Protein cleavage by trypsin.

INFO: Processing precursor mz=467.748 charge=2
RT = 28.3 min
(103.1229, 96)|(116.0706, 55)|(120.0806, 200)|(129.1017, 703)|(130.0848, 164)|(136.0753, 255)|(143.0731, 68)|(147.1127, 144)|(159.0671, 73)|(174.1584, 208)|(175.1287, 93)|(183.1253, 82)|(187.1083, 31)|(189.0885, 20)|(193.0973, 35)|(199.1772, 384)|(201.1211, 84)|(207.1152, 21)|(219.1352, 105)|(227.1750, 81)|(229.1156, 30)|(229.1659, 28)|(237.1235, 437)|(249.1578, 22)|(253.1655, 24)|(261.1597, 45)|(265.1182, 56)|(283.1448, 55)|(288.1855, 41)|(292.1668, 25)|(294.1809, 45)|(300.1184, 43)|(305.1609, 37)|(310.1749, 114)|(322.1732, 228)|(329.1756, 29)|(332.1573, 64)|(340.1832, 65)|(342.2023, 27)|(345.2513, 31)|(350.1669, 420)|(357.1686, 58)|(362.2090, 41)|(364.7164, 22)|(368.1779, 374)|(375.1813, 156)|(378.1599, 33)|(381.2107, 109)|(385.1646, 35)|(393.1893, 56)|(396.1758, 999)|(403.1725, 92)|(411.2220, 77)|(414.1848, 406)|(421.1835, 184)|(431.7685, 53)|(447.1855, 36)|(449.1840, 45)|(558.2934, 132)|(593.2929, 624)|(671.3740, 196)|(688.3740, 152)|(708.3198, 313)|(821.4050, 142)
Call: LLDPDSFK (prob. 99%)
Modifications: none | Formula: C43H67N9O14 | Monoisotopic mass: 933.4807 Da | Bonds covered: 6 of 7 | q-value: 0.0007 | Precursor neutral mass: 933.481 Da | Order not shown by the fragments: P4-D5
Peaks accounted for: imm. F at 120.0806, y1-H2O+ at 129.1017, y1-NH3+ at 130.0848, y1+ at 147.1127, b2+ at 227.1750, y2+ at 294.1809, int(PDS) at 300.1184, b3+ at 342.2023, y3+ at 381.2107, int(PDSF) at 447.1855, y5+ at 593.2929, y6+ at 708.3198, y7+ at 821.4050